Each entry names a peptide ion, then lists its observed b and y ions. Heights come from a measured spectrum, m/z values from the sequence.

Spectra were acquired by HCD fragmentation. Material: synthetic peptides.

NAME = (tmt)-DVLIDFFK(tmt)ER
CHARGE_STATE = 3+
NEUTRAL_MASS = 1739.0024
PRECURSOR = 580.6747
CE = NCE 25
| n | m/z | rel_int | assignment |
| :-: | :-: | :-: | :-: |
| 1 | 175.119 | 10 | y1 |
| 2 | 345.197 | 2 | b1 |
| 3 | 444.266 | 2 | b2 |
| 4 | 478.282 | 100 | y5^2+ |
| 5 | 535.795 | 1 | y6^2+ |
| 6 | 557.350 | 5 | b3 |
| 7 | 670.434 | 2 | b4 |
| 8 | 698.414 | 3 | y9^2+ |
| 9 | 718.931 | 2 | b8^2+ |
| 10 | 783.453 | 18 | b9^2+ |
| 11 | 785.461 | 46 | b5 |
| 12 | 932.529 | 1 | b6 |
$$$$

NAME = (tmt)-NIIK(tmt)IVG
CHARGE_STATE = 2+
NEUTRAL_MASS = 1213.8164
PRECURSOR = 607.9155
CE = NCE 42
| n | m/z | rel_int | assignment |
| :-: | :-: | :-: | :-: |
| 1 | 175.108 | 1 | y2 |
| 2 | 344.213 | 100 | b1 |
| 3 | 457.297 | 87 | b2 |
| 4 | 464.323 | 96 | b4^2+ |
| 5 | 520.865 | 41 | b5^2+ |
| 6 | 570.381 | 63 | b3 |
| 7 | 645.450 | 27 | y4 |
| 8 | 758.534 | 17 | y5 |
| 9 | 871.618 | 6 | y6 |
$$$$

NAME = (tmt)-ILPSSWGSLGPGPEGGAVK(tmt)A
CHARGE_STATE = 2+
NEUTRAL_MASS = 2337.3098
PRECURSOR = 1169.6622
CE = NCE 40
| n | m/z | rel_int | assignment |
| :-: | :-: | :-: | :-: |
| 1 | 343.254 | 100 | b1 |
| 2 | 447.313 | 29 | y2 |
| 3 | 456.338 | 66 | b2 |
| 4 | 546.381 | 13 | y3 |
| 5 | 553.391 | 3 | b3 |
| 6 | 584.830 | 2 | y11^2+ |
| 7 | 617.418 | 8 | y4 |
| 8 | 640.423 | 9 | b4 |
| 9 | 674.440 | 9 | y5 |
| 10 | 727.455 | 11 | b5 |
| 11 | 731.461 | 24 | y6 |
| 12 | 860.504 | 2 | y7 |
| 13 | 913.534 | 6 | b6 |
| 14 | 957.557 | 15 | y8 |
| 15 | 970.556 | 5 | b7 |
| 16 | 1014.578 | 11 | y9 |
| 17 | 1057.588 | 15 | b8 |
| 18 | 1111.631 | 26 | y10 |
| 19 | 1168.652 | 27 | y11 |
| 20 | 1170.672 | 5 | b9 |
| 21 | 1227.693 | 9 | b10 |
| 22 | 1281.736 | 5 | y12 |
| 23 | 1381.768 | 3 | b12 |
| 24 | 1425.790 | 5 | y14 |
$$$$

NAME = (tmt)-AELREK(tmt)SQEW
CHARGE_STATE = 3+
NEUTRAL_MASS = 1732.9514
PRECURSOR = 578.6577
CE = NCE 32
| n | m/z | rel_int | assignment |
| :-: | :-: | :-: | :-: |
| 1 | 205.097 | 19 | y1 |
| 2 | 301.207 | 15 | b1 |
| 3 | 350.221 | 12 | b4^2+ |
| 4 | 414.742 | 4 | b5^2+ |
| 5 | 430.250 | 92 | b2 |
| 6 | 543.334 | 12 | b3 |
| 7 | 636.887 | 8 | b7^2+ |
| 8 | 652.862 | 100 | y8^2+ |
| 9 | 700.917 | 8 | b8^2+ |
| 10 | 717.383 | 8 | y9^2+ |
| 11 | 765.438 | 8 | b9^2+ |
| 12 | 828.478 | 4 | b5 |
| 13 | 906.488 | 12 | y5 |
| 14 | 1035.531 | 8 | y6 |
$$$$

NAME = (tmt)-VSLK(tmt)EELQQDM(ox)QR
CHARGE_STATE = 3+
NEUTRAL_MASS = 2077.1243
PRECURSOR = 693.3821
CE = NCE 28
| n | m/z | rel_int | assignment |
| :-: | :-: | :-: | :-: |
| 1 | 175.119 | 15 | y1 |
| 2 | 303.178 | 4 | y2 |
| 3 | 329.239 | 19 | b1 |
| 4 | 416.271 | 3 | b2 |
| 5 | 443.810 | 10 | b4^2+ |
| 6 | 450.213 | 44 | y3 |
| 7 | 508.331 | 25 | b5^2+ |
| 8 | 529.355 | 2 | b3 |
| 9 | 565.240 | 2 | y4 |
| 10 | 572.853 | 48 | b6^2+ |
| 11 | 629.395 | 33 | b7^2+ |
| 12 | 757.453 | 12 | b9^2+ |
| 13 | 775.396 | 3 | y10^2+ |
| 14 | 814.967 | 100 | b10^2+ |
| 15 | 821.357 | 5 | y6 |
| 16 | 831.938 | 5 | y11^2+ |
| 17 | 875.454 | 16 | y12^2+ |
| 18 | 888.484 | 6 | b11^2+ |
| 19 | 934.441 | 8 | y7 |
| 20 | 952.514 | 11 | b12^2+ |
| 21 | 1063.484 | 3 | y8 |
$$$$

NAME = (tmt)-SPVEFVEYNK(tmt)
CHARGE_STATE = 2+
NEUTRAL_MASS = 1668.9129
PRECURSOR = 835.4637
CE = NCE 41
| n | m/z | rel_int | assignment |
| :-: | :-: | :-: | :-: |
| 1 | 317.202 | 100 | b1 |
| 2 | 376.276 | 46 | y1 |
| 3 | 414.255 | 6 | b2 |
| 4 | 490.319 | 38 | y2 |
| 5 | 513.323 | 31 | b3 |
| 6 | 642.366 | 85 | b4 |
| 7 | 653.382 | 39 | y3 |
| 8 | 782.425 | 29 | y4 |
| 9 | 789.434 | 41 | b5 |
| 10 | 881.493 | 15 | y5 |
| 11 | 888.503 | 17 | b6 |
| 12 | 1017.545 | 17 | b7 |
| 13 | 1028.561 | 11 | y6 |
| 14 | 1157.604 | 7 | y7 |
| 15 | 1180.609 | 2 | b8 |
| 16 | 1353.725 | 5 | y9 |
$$$$

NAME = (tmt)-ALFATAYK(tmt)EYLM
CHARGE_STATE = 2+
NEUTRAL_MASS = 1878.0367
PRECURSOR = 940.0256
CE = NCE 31
| n | m/z | rel_int | assignment |
| :-: | :-: | :-: | :-: |
| 1 | 301.207 | 67 | b1 |
| 2 | 414.291 | 71 | b2 |
| 3 | 561.360 | 48 | b3 |
| 4 | 632.397 | 38 | b4 |
| 5 | 662.905 | 32 | b8^2+ |
| 6 | 727.426 | 71 | b9^2+ |
| 7 | 733.445 | 28 | b5 |
| 8 | 804.482 | 21 | b6 |
| 9 | 808.958 | 100 | b10^2+ |
| 10 | 865.500 | 89 | b11^2+ |
| 11 | 912.506 | 21 | y5 |
| 12 | 967.545 | 12 | b7 |
| 13 | 1075.570 | 14 | y6 |
| 14 | 1146.607 | 10 | y7 |
| 15 | 1247.654 | 13 | y8 |
| 16 | 1318.691 | 13 | y9 |
| 17 | 1465.760 | 6 | y10 |
| 18 | 1578.844 | 5 | y11 |
$$$$

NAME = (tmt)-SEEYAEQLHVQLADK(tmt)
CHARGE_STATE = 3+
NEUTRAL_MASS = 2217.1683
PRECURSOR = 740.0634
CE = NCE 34
| n | m/z | rel_int | assignment |
| :-: | :-: | :-: | :-: |
| 1 | 376.276 | 83 | y1 |
| 2 | 446.245 | 8 | b2 |
| 3 | 491.303 | 20 | y2 |
| 4 | 520.309 | 39 | y7^2+ |
| 5 | 562.340 | 64 | y3 |
| 6 | 575.287 | 11 | b3 |
| 7 | 576.851 | 4 | y8^2+ |
| 8 | 658.820 | 100 | b9^2+ |
| 9 | 675.424 | 60 | y4 |
| 10 | 708.354 | 48 | b10^2+ |
| 11 | 738.351 | 26 | b4 |
| 12 | 772.383 | 57 | b11^2+ |
| 13 | 803.482 | 88 | y5 |
| 14 | 809.388 | 38 | b5 |
| 15 | 828.925 | 16 | b12^2+ |
| 16 | 902.551 | 69 | y6 |
| 17 | 921.957 | 10 | b14^2+ |
| 18 | 938.430 | 43 | b6 |
| 19 | 1066.489 | 67 | b7 |
| 20 | 1179.573 | 79 | b8 |
$$$$

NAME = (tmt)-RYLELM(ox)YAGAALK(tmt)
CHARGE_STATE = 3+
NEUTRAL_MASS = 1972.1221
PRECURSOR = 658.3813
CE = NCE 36
| n | m/z | rel_int | assignment |
| :-: | :-: | :-: | :-: |
| 1 | 193.639 | 2 | b1^2+ |
| 2 | 245.184 | 2 | y2^2+ |
| 3 | 275.171 | 2 | b2^2+ |
| 4 | 331.713 | 3 | b3^2+ |
| 5 | 376.276 | 63 | y1 |
| 6 | 386.271 | 3 | b1 |
| 7 | 396.234 | 32 | b4^2+ |
| 8 | 452.776 | 26 | b5^2+ |
| 9 | 489.360 | 55 | y2 |
| 10 | 526.294 | 60 | b6^2+ |
| 11 | 549.335 | 9 | b2 |
| 12 | 560.397 | 60 | y3 |
| 13 | 607.826 | 28 | b7^2+ |
| 14 | 631.434 | 22 | y4 |
| 15 | 643.344 | 22 | b8^2+ |
| 16 | 662.419 | 4 | b3 |
| 17 | 671.855 | 22 | b9^2+ |
| 18 | 688.456 | 100 | y5 |
| 19 | 707.374 | 13 | b10^2+ |
| 20 | 742.892 | 10 | b11^2+ |
| 21 | 759.493 | 41 | y6 |
| 22 | 791.461 | 16 | b4 |
| 23 | 799.434 | 1 | b12^2+ |
| 24 | 904.545 | 14 | b5 |
| 25 | 922.556 | 20 | y7 |
| 26 | 1051.581 | 12 | b6 |
| 27 | 1069.591 | 1 | y8 |
| 28 | 1214.644 | 2 | b7 |
| 29 | 1342.703 | 1 | b9 |
$$$$